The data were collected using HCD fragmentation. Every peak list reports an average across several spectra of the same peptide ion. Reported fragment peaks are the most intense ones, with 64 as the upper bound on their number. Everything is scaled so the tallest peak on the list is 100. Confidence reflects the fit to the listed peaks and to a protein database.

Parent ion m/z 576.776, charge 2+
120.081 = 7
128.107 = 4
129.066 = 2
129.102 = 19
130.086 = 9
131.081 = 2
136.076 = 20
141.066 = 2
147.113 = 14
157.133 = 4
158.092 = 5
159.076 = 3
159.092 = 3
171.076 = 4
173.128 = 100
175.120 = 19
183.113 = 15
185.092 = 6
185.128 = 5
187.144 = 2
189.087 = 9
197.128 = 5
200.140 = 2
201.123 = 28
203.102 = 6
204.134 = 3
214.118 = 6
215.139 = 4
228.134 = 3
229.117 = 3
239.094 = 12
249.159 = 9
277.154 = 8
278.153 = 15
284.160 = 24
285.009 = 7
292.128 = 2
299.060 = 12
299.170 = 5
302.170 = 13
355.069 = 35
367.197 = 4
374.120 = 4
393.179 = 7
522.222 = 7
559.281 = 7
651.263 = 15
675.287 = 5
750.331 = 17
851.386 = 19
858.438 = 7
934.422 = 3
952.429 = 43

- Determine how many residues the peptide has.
  A total of 10 residues.

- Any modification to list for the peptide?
  No, there is none to report.

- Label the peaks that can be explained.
  129.102 is y1-18, 130.086 is y1-17, 147.113 is y1, 173.128 is a2, 183.113 is b2-18, 185.092 is internal TT-18, 187.144 is internal IT-28, 197.128 is internal IT-18, 201.123 is b2, 203.102 is internal TT, 215.139 is internal IT, 229.117 is internal VE, 278.153 is y2, 284.160 is b3-18, 302.170 is b3, 374.120 is internal EED, 393.179 is y3, 522.222 is y4, 651.263 is y5, 750.331 is y6, 851.386 is y7, 934.422 is y8-18, 952.429 is y8

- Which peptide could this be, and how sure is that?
  SITTVEEDMK (99%)

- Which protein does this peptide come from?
  Hydroxylamine reductase (hcp, P75825), residues 536 to 545.

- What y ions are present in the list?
  y1, y2, y3, y4, y5, y6, y7 and y8.

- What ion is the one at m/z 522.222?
  m/z 522.222, ion y4, the last 4 residues (EDMK), charge 1+.

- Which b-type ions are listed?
  b2 and b3.